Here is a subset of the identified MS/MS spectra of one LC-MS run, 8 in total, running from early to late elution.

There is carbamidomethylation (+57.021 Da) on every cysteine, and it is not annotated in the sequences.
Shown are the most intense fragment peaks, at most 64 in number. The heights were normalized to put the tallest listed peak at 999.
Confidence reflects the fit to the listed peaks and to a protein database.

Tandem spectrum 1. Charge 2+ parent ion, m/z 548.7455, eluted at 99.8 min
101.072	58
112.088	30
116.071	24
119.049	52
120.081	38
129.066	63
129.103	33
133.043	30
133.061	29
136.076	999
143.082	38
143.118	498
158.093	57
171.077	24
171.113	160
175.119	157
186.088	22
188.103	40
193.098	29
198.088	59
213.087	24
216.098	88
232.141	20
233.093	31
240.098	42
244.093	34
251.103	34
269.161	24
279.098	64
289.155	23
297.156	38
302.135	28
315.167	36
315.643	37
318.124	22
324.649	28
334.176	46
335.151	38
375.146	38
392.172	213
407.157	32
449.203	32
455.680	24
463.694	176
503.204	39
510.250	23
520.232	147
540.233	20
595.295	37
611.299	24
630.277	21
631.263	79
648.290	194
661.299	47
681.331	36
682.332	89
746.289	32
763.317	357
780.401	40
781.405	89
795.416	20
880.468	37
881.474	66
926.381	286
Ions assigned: 101.072 -> immonium Q, 112.088 -> immonium R-NH3, 133.043 -> immonium C(cam), 136.076 -> immonium Y, 143.118 -> a2, 158.093 -> y1-NH3, 171.113 -> b2, 175.119 -> y1, 186.088 -> int QG, 216.098 -> int DQ-CO, 244.093 -> int DQ, 251.103 -> int YD-CO, 279.098 -> int YD, 318.124 -> y2-NH3, 324.649 -> y5²⁺, 334.176 -> b3, 335.151 -> y2, 375.146 -> y3-NH3, 392.172 -> y3, 407.157 -> int YDQ, 449.203 -> b4, 463.694 -> y7²⁺, 503.204 -> y4-NH3, 520.232 -> y4, 540.233 -> parent-NH3²⁺, 631.263 -> y5-NH3, 648.290 -> y5, 746.289 -> y6-NH3, 763.317 -> y6, 926.381 -> y7
Match: GLYDQQGCR
How sure: 0.99
Stretches of unproven order: G1-L2

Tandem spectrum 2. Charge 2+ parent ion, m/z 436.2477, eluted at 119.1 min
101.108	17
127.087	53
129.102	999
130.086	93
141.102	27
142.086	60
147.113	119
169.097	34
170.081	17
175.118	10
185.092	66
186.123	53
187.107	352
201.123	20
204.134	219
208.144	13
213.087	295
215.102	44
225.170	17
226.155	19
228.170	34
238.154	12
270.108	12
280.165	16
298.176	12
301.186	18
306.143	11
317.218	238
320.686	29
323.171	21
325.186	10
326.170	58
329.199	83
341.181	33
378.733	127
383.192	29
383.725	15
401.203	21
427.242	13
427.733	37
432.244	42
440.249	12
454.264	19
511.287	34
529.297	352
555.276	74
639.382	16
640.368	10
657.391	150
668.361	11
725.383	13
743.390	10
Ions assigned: 101.108 -> immonium K, 129.102 -> y1-H2O, 130.086 -> y1-NH3, 147.113 -> y1, 185.092 -> int PD-CO, 186.123 -> y2-H2O, 187.107 -> a2, 204.134 -> y2, 213.087 -> int PD, 215.102 -> b2, 226.155 -> int KP, 228.170 -> int VK, 317.218 -> y3, 320.686 -> y6-NH3²⁺, 325.186 -> b3-H2O, 326.170 -> b3-NH3, 329.199 -> y6²⁺, 341.181 -> int KPD, 378.733 -> y7²⁺, 383.192 -> int PDIG, 427.242 -> parent-H2O²⁺, 427.733 -> parent-NH3²⁺, 432.244 -> y4, 440.249 -> b4, 454.264 -> int KPDI, 511.287 -> y5-H2O, 529.297 -> y5, 555.276 -> b5, 639.382 -> y6-H2O, 640.368 -> y6-NH3, 657.391 -> y6, 668.361 -> b6, 725.383 -> b7
Match: DVKPDIGK
How sure: 0.99
Stretches of unproven order: none

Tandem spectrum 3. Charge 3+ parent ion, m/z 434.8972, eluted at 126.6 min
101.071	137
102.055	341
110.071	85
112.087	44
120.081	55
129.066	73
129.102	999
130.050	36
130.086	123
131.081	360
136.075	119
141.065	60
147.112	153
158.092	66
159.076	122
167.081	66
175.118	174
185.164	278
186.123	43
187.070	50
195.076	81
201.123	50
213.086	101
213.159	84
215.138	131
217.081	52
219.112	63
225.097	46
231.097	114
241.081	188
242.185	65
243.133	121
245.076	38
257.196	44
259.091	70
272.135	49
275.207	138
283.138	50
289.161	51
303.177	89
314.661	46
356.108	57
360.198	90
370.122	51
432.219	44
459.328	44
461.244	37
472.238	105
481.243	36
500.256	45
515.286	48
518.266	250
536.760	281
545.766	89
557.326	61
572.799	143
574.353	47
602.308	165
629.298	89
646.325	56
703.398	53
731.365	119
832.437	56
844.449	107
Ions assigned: 102.055 -> immonium E, 129.102 -> y1-H2O, 130.086 -> y1-NH3, 147.112 -> y1, 185.164 -> a2, 213.159 -> b2, 257.196 -> y2-H2O, 275.207 -> y2, 459.328 -> y4, 472.238 -> y8-H2O²⁺, 481.243 -> y8²⁺, 536.760 -> y9-H2O²⁺, 545.766 -> y9²⁺, 557.326 -> y5-NH3, 574.353 -> y5, 602.308 -> y10²⁺, 703.398 -> y6, 832.437 -> y7
Match: VLEEEEDAIKK
How sure: 0.99
Stretches of unproven order: A8-I9

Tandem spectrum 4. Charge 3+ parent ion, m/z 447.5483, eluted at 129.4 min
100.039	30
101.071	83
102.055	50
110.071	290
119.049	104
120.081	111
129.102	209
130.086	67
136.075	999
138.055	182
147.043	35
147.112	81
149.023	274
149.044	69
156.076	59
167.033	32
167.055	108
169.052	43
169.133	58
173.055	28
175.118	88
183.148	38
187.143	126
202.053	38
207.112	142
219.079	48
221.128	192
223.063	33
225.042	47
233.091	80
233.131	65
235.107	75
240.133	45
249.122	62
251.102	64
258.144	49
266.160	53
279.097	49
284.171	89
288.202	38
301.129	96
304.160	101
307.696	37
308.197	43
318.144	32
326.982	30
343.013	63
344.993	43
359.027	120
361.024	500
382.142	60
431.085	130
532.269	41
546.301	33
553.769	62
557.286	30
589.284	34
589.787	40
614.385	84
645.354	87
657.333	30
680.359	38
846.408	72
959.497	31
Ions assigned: 101.071 -> immonium Q, 110.071 -> immonium H, 129.102 -> y1-H2O, 130.086 -> y1-NH3, 136.075 -> immonium Y, 147.112 -> y1, 207.112 -> a2, 235.107 -> b2, 266.160 -> y2-H2O, 284.171 -> y2, 318.144 -> b3-CH4SO, 382.142 -> b3, 546.301 -> y4, 553.769 -> y9²⁺, 557.286 -> y10-CH4SO²⁺, 589.284 -> y10²⁺, 589.787 -> y10²⁺+i, 657.333 -> y5-NH3, 846.408 -> y7, 959.497 -> y8
Match: YAM(ox)IGDQVYHK
How sure: 0.99
Stretches of unproven order: G5-Q7, V8-Y9

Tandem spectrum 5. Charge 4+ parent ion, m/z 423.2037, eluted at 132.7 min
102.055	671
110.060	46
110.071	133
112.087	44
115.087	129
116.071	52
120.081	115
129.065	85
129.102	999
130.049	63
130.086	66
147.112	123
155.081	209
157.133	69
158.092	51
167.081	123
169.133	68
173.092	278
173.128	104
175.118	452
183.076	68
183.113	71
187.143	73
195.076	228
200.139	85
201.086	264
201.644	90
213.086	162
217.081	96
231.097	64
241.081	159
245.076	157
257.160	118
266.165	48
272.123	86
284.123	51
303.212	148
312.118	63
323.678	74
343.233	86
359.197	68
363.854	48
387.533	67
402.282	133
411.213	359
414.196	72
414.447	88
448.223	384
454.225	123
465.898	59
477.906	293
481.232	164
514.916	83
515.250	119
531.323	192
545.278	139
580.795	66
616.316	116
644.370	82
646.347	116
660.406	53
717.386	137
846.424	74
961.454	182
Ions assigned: 102.055 -> a1, 112.087 -> immonium R-NH3, 158.092 -> y1-NH3, 173.092 -> int EA-CO, 175.118 -> y1, 183.076 -> int EA-H2O, 200.139 -> int AK, 201.086 -> int EA, 201.644 -> y3²⁺, 217.081 -> int DE-CO, 231.097 -> a2, 241.081 -> b2-H2O, 245.076 -> int DE, 257.160 -> y4-H2O²⁺, 266.165 -> y4²⁺, 272.123 -> int AEA, 303.212 -> y2, 312.118 -> b3-H2O, 323.678 -> y5²⁺, 359.197 -> y6²⁺, 363.854 -> y9³⁺, 387.533 -> y10³⁺, 402.282 -> y3, 411.213 -> y11³⁺, 454.225 -> y12³⁺, 477.906 -> y13³⁺, 481.232 -> y8²⁺, 531.323 -> y4, 545.278 -> y9²⁺, 580.795 -> y10²⁺, 616.316 -> y11²⁺, 646.347 -> y5, 717.386 -> y6, 846.424 -> y7, 961.454 -> y8
Match: EEAEAAKDEADEVKR
How sure: 0.99
Stretches of unproven order: none

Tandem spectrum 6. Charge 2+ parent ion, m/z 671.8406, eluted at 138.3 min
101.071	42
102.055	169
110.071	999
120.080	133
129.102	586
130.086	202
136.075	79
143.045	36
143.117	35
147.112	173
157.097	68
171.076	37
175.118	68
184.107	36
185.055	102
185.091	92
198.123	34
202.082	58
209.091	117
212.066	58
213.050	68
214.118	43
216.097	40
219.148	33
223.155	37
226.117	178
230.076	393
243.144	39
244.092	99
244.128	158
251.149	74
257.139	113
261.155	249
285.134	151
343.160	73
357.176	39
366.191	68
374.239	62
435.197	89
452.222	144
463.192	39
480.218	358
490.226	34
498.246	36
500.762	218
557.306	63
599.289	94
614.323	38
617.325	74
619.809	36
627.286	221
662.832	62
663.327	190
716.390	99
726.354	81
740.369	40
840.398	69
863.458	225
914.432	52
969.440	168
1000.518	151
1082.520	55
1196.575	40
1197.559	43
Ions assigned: 102.055 -> immonium E, 110.071 -> immonium H, 120.080 -> immonium F, 129.102 -> y1-H2O, 130.086 -> y1-NH3, 147.112 -> y1, 202.082 -> a2, 212.066 -> b2-H2O, 213.050 -> b2-NH3, 214.118 -> int VN, 216.097 -> int NE-CO, 223.155 -> int LH-CO, 230.076 -> b2, 243.144 -> y2-H2O, 244.092 -> int NE, 244.128 -> y2-NH3, 251.149 -> int LH, 257.139 -> int HF-CO, 261.155 -> y2, 285.134 -> int HF, 343.160 -> b3, 357.176 -> int NEL, 374.239 -> y3, 452.222 -> a4, 463.192 -> b4-NH3, 480.218 -> b4, 490.226 -> int FVNE, 498.246 -> int HFVN, 500.762 -> y8²⁺, 557.306 -> y9²⁺, 599.289 -> a5, 614.323 -> y10²⁺, 617.325 -> y5, 627.286 -> b5, 662.832 -> parent-H2O²⁺, 663.327 -> parent-NH3²⁺, 716.390 -> y6, 726.354 -> b6, 840.398 -> b7, 863.458 -> y7, 969.440 -> b8, 1000.518 -> y8, 1082.520 -> b9, 1196.575 -> b10
Match: DNLHFVNELNK
How sure: 0.99
Stretches of unproven order: none

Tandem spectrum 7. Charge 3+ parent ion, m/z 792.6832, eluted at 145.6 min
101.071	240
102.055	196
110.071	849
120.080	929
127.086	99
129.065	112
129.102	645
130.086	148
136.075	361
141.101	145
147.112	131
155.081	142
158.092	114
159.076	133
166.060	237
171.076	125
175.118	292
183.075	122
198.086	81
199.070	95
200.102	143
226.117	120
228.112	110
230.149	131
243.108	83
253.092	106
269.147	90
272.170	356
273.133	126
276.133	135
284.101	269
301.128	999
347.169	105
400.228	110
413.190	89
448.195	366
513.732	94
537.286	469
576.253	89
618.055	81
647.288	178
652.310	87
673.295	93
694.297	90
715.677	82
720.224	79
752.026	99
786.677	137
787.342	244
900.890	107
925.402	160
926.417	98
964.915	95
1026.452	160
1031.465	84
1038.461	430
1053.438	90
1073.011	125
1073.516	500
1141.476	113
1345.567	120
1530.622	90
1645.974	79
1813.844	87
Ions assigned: 101.071 -> immonium Q, 102.055 -> immonium E, 110.071 -> immonium H, 120.080 -> immonium F, 129.065 -> int AG, 136.075 -> immonium Y, 158.092 -> y1-NH3, 159.076 -> int TG, 175.118 -> y1, 200.102 -> int QA, 226.117 -> int QP, 243.108 -> int QN, 253.092 -> int DH, 269.147 -> y4²⁺, 272.170 -> y2, 273.133 -> a2, 276.133 -> int FQ, 301.128 -> b2, 347.169 -> int FQA, 400.228 -> y3, 413.190 -> int HFQ, 448.195 -> b3, 513.732 -> y9²⁺, 537.286 -> y4, 576.253 -> b4, 647.288 -> b5, 652.310 -> y5, 673.295 -> y12²⁺, 786.677 -> parent-H2O³⁺, 900.890 -> y17²⁺, 925.402 -> y8, 964.915 -> y18²⁺, 1026.452 -> y9, 1031.465 -> b9, 1038.461 -> y19²⁺, 1141.476 -> y10, 1345.567 -> y12
Match: YHFQAAQNAGFDTGSEDHQPR
How sure: 0.99
Stretches of unproven order: Y1-H2, A6-A9, G10-F11, G14-E16

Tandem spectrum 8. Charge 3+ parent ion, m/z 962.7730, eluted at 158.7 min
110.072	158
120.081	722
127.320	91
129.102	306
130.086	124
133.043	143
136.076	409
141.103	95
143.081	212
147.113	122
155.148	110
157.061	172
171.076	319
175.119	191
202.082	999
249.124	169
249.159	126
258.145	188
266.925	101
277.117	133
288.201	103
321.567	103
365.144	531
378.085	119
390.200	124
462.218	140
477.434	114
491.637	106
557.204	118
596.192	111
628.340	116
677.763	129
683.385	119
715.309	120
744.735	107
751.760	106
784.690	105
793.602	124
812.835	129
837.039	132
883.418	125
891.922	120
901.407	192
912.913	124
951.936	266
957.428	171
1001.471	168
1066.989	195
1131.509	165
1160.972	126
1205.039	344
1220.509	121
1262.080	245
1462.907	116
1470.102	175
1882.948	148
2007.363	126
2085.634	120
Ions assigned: 120.081 -> immonium F, 129.102 -> y1-H2O, 130.086 -> y1-NH3, 136.076 -> immonium Y, 147.113 -> y1, 202.082 -> b2, 249.124 -> int FE-CO, 258.145 -> y2-H2O, 277.117 -> int FE, 365.144 -> b3, 390.200 -> int IFE, 462.218 -> y4, 901.407 -> y16²⁺, 951.936 -> y17²⁺, 1001.471 -> y18²⁺, 1066.989 -> y19²⁺, 1131.509 -> y20²⁺, 1205.039 -> y21²⁺
Match: SNYIFEMVTGNEEVPDRLESNADEK
How sure: 0.90
Stretches of unproven order: S1-N2, G10-N21, A22-E24

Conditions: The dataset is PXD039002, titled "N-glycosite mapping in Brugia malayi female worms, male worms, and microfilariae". Organism: Brugia malayi. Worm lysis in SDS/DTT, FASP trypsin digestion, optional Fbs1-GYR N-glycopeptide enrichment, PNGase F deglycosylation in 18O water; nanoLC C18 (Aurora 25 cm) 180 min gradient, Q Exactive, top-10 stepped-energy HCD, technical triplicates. Experimental condition: material: whole worms; time: adult male; treatment: PNGase F deglycosylation in 18O water; extract: total tryptic peptides (no enrichment). Proteolytic enzyme: trypsin. For these measurements the instrument was Q Exactive.